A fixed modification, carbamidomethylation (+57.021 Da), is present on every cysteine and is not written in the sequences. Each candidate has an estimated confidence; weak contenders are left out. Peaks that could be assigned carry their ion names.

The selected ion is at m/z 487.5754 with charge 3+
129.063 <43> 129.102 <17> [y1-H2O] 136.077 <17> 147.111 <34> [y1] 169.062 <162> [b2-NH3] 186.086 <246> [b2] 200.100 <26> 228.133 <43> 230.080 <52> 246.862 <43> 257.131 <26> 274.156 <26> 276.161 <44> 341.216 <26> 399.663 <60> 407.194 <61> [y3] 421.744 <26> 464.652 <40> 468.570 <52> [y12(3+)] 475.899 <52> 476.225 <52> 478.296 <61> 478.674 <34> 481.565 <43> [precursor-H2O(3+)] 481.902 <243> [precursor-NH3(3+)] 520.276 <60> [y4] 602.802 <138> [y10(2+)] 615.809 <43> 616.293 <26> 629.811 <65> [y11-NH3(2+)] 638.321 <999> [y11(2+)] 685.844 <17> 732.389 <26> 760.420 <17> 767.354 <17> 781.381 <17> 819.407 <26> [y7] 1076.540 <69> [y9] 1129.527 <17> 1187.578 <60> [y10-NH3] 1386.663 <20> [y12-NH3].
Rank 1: GQAQEKGNQLMEK (99%)
Formula: C59H101N19O22S
Precursor mass error: -3.1 ppm
Share of listed intensity explained: 73%
Cleavages seen: 8 of 12
Taxon: Actinidia chinensis
Precursor neutral mass: 1459.704 Da
Stretches of unproven order: E5-K6, G7-Q9, M11-E12

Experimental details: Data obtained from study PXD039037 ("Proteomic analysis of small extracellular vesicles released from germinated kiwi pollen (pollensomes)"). The biological source of the sample is Actinidia chinensis. Recorded for this sample: material: extracellular vesicles from pollen; treatment: germinated pollen; medium: germination medium (10% sucrose, boric acid, calcium nitrate). The digest was prepared with trypsin. Acquired on TripleTOF 6600.